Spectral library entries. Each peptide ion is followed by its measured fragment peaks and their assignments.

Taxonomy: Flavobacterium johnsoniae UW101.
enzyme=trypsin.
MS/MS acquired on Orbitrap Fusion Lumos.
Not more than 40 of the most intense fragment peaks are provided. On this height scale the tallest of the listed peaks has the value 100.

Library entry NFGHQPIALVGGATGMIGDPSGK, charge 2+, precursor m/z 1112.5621
167.09	7	int(GH-CO)
195.09	8	int(GH)
204.13	14	y2
266.12	15	int(HQ)
291.17	12	y3
323.15	18	int(GHQ)
335.57	6	?
370.21	12	y4-H2O
388.22	100	y4
428.20	25	a4
456.20	37	b4
473.23	34	?
480.20	6	?
503.25	8	y5
551.26	9	?
560.27	24	y6
567.23	19	b5-NH3
584.26	51	b5
673.35	13	y7
762.45	7	?
779.37	12	?
812.90	7	?
861.42	8	y9
865.43	6	b8
878.43	8	?
962.47	12	y10
978.51	9	b9
1016.63	7	?
1077.59	11	b10
1090.52	7	y12
1147.54	23	y13
1235.59	11	?
1246.62	11	y14
1253.65	14	?
1254.67	9	?
1420.69	7	?
1430.73	9	y16
1543.82	7	y17
1549.75	8	?
1640.87	24	y18
How sure: 99%

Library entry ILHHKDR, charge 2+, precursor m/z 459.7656
93.37	4	?
99.73	5	?
101.56	5	?
104.43	6	?
108.29	6	?
110.07	64	Imm-H
112.68	6	?
113.07	5	?
113.13	5	?
116.43	6	?
118.59	6	?
125.83	7	?
126.52	6	?
135.74	6	?
144.75	8	?
163.16	9	?
169.65	8	?
175.12	43	y1
178.22	10	?
180.85	9	?
181.00	7	?
182.61	8	?
199.18	34	a2
251.15	10	b4^2
278.15	23	y4^2
279.92	10	?
346.68	100	y5^2
364.23	13	b3
403.22	26	y6^2
418.24	33	y3
518.24	10	?
555.30	98	y4
567.53	10	?
690.34	13	?
692.36	56	y5
805.22	10	?
805.44	10	y6
821.57	10	?
How sure: 99%